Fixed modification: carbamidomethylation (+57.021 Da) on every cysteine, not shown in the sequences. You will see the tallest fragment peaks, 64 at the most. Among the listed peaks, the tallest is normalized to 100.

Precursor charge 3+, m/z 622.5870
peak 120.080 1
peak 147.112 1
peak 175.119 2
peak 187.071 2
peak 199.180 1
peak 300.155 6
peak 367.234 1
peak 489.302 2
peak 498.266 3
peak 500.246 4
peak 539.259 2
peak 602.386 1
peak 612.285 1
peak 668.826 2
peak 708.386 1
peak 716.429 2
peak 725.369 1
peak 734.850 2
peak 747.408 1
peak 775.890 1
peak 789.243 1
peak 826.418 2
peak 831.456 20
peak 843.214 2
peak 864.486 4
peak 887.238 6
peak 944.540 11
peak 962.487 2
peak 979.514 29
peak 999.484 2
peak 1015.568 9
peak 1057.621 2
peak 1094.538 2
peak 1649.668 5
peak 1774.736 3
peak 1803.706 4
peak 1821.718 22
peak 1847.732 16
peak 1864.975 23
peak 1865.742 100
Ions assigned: 175.119 (y1 +R), 708.386 (y6), 864.486 (y7 +R), 979.514 (y8 +D), 1094.538 (y9 +D), 1649.668 (y13), 887.238 (b7), 962.487 (y8-NH3), 539.259 (y9-NH3 2+), 1865.742 (parent), 120.080 (immonium F)
Proposed peptide: TDCDIEDDRLAAMFR, carrying a calcium ion in place of two protons (+37.947 Da) at an undetermined site
Estimated confidence: probable

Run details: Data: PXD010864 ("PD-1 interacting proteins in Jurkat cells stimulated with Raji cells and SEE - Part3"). Species sampled: Homo sapiens. The sample: strain: Jurkat T cells with Raji B cells; material: cell lysate; extract: Strep-Tactin affinity purification of PD-1 complexes. Proteins were proteolysed with trypsin. Instrument for these spectra: Orbitrap Fusion Lumos. Note that fragments of known charge are reported as if singly charged.